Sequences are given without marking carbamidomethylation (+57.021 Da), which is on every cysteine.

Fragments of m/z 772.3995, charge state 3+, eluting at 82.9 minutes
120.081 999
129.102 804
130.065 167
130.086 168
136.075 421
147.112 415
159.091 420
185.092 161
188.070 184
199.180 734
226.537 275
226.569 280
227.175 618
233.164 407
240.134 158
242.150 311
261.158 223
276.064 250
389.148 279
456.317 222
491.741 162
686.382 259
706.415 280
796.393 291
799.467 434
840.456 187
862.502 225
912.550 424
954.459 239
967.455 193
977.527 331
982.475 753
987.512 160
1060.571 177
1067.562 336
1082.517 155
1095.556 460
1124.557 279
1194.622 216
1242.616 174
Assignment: VSFGGDVLDDQGNVIINSPAAVK (prob. 60%); else another sequence or form (prob. 40%)
Precursor neutral mass: 2314.177 Da
Ion assignments: 147.112 -> y1, 686.382 -> y7, 799.467 -> y8, 912.550 -> y9, 129.102 -> y1-H2O, 130.086 -> y1-NH3, 240.134 -> internal PAA, 242.150 -> internal AAV, 120.081 -> immonium F

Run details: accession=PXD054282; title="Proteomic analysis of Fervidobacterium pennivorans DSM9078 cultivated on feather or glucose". Material from Fervidobacterium pennivorans DSM 9078 was analysed. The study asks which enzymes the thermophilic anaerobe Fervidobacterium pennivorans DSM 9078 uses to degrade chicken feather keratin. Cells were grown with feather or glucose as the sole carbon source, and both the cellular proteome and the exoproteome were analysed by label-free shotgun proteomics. Recorded for this sample: strain: DSM 9078; genome: CP003260. The peptides result from digestion with trypsin. Acquisition was done on Orbitrap Exploris 480.